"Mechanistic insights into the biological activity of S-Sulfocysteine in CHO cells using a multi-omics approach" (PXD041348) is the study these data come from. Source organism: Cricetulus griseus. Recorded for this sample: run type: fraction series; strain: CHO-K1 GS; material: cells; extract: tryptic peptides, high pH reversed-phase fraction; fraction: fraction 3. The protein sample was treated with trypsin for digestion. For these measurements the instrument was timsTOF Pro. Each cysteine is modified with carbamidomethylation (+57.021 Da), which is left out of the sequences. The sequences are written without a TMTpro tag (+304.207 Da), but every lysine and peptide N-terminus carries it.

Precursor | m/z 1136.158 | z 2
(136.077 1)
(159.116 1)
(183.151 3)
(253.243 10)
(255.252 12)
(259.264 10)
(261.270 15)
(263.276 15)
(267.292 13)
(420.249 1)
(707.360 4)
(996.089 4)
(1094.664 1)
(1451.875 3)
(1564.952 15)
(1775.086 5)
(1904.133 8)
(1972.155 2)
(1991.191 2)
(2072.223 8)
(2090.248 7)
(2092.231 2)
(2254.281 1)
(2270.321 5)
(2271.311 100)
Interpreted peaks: 707.360 (y6), 420.249 (b1 +D), 1094.664 (b4 +LEK), 1451.875 (b7 +PFL), 1564.952 (b8 +L), 1775.086 (b10 +PI), 1904.133 (b11 +E), 1991.191 (b12 +S), 996.089 (b12 2+), 2090.248 (b13 +V), 2072.223 (b13-H2O), 2271.311 (precursor), 136.077 (Imm-Y)
Proposed sequence: DLEKPFLLPIESVY
Confidence in the match: 0.99
Elemental formula: C96[13C]14H173N17[15N]4O29
Monoisotopic mass: 2270.3059 Da
Explained intensity: 64%
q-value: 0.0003